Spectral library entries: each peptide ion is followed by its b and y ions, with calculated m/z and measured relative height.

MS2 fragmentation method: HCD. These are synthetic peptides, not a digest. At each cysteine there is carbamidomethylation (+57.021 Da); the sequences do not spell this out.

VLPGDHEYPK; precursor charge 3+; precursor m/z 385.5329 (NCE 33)
147.113 : 45 y1,
213.160 : 50 b2,
244.166 : 100 y2,
337.169 : 9 y5++,
394.682 : 6 y6++,
407.229 : 29 y3,
423.193 : 14 y7++,
471.719 : 40 y8++,
536.271 : 9 y4,
673.330 : 15 y5,
788.357 : 9 y6,
845.379 : 34 y7,
942.432 : 2 y8

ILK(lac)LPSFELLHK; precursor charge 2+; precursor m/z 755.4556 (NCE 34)
147.113 : 20 y1,
227.175 : 16 b2,
284.172 : 27 y2,
397.256 : 16 y3,
427.292 : 90 b3,
485.771 : 9 y8++,
510.340 : 7 y4,
786.451 : 6 y6,
970.536 : 100 y8,
1083.620 : 26 y9,
1283.736 : 13 y10

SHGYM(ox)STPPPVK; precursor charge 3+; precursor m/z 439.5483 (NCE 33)
147.113 : 25 y1,
220.647 : 3 y4++,
225.098 : 40 b2,
246.181 : 5 y2,
269.173 : 13 y5++,
282.120 : 20 b3,
296.613 : 5 b5++,
340.129 : 1 b6++,
343.234 : 32 y3,
440.287 : 100 y4,
445.183 : 41 b4,
537.340 : 89 y5,
592.218 : 23 b5,
638.387 : 3 y6,
679.250 : 4 b6,
725.419 : 3 y7

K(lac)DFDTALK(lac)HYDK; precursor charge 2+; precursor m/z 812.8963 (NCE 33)
147.113 : 27 y1,
262.140 : 23 y2,
316.150 : 100 b2,
425.203 : 40 y3,
463.219 : 51 b3,
524.277 : 6 y8++,
562.262 : 95 y4,
578.246 : 24 b4,
581.791 : 4 y9++,
655.325 : 6 y10++,
679.293 : 5 b5,
712.838 : 7 y11++,
750.330 : 6 b6,
762.378 : 59 y5,
863.415 : 7 b7,
875.462 : 41 y6,
946.499 : 41 y7,
1047.547 : 63 y8,
1063.531 : 6 b8,
1162.574 : 49 y9,
1200.589 : 7 b9,
1309.642 : 65 y10,
1424.669 : 38 y11,
1478.680 : 6 b11